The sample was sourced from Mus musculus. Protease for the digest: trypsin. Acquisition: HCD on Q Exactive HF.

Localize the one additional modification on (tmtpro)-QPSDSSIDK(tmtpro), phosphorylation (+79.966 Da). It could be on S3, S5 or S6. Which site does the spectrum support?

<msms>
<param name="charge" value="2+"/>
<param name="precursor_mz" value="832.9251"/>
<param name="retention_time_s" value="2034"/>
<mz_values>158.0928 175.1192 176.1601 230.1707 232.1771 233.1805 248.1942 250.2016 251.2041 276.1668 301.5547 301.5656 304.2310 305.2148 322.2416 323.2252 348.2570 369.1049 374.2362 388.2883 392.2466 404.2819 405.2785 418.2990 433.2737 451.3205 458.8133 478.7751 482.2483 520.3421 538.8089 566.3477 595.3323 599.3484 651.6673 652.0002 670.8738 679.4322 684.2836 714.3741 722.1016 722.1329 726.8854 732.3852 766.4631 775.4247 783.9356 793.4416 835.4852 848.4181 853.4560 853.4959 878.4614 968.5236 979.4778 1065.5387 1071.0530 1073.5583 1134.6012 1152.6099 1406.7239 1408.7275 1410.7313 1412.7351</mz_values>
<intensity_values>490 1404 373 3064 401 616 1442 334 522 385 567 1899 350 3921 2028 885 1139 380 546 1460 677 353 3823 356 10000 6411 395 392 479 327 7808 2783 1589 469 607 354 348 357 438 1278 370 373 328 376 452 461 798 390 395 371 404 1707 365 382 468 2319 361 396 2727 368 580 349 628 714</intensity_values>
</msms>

Position of the modification: S3. Written out: (tmtpro)-QPS(ph)DSSIDK(tmtpro). The assignment to S3 agrees with y5 at 853.4959 and y6 at 968.5236, while the assignment to S5 does not. Compatible with y4 at 766.4631, y5 at 853.4959 and y6 at 968.5236: S3. Not compatible: S6.

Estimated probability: 0.99
Fragment annotation:
m/z 305.2148: tag ion
m/z 405.2785: a1
m/z 433.2737: b1
m/z 451.3205: y1
m/z 566.3477: y2
m/z 599.3484: b3-H3PO4
m/z 679.4322: y3
m/z 714.3741: b4-H3PO4
m/z 766.4631: y4
m/z 783.9356: p-H3PO4²⁺
m/z 835.4852: y5-H2O
m/z 853.4959: y5
m/z 968.5236: y6
m/z 1134.6012: y8-H3PO4